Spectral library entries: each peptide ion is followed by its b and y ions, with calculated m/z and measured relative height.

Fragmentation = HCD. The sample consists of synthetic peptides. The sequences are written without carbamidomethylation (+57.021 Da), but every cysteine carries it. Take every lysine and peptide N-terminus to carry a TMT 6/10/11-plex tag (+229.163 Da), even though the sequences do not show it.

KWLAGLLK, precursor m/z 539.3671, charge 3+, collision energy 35
294.218 12 (b1^2+)
376.276 35 (y1)
387.257 23 (b2^2+)
443.799 37 (b3^2+)
479.318 20 (b4^2+)
489.360 28 (y2)
507.829 18 (b5^2+)
564.371 15 (b6^2+)
587.428 3 (b1)
602.444 18 (y3)
620.913 9 (b7^2+)
659.465 20 (y4)
730.502 100 (y5)
773.507 3 (b2)
843.586 7 (y6)
886.591 2 (b3)
1014.650 2 (b5)
1029.666 6 (y7)
1127.734 3 (b6)
1240.818 2 (b7)

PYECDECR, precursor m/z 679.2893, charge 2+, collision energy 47
175.119 76 (y1)
335.150 100 (y2)
464.192 76 (y3)
490.286 38 (b2)
579.219 9 (y4)
619.329 42 (b3)
739.250 18 (y5)
779.360 10 (b4)
868.292 10 (y6)
894.386 35 (b5)
1031.356 5 (y7)

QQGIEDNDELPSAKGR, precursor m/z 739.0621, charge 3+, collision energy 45
175.119 75 (y1)
232.140 13 (y2)
330.721 4 (y4^2+)
358.229 73 (b1)
422.764 50 (y6^2+)
479.306 18 (y7^2+)
486.287 49 (b2)
543.309 100 (b3)
543.827 17 (y8^2+)
656.393 62 (b4)
658.362 8 (y10^2+)
660.435 6 (y4)
747.467 15 (y5)
785.435 33 (b5)
844.520 89 (y6)
900.462 43 (b6)
957.604 17 (y7)
1014.505 12 (b7)
1086.647 12 (y8)
1129.532 36 (b8)
1258.575 17 (b9)
1315.717 8 (y10)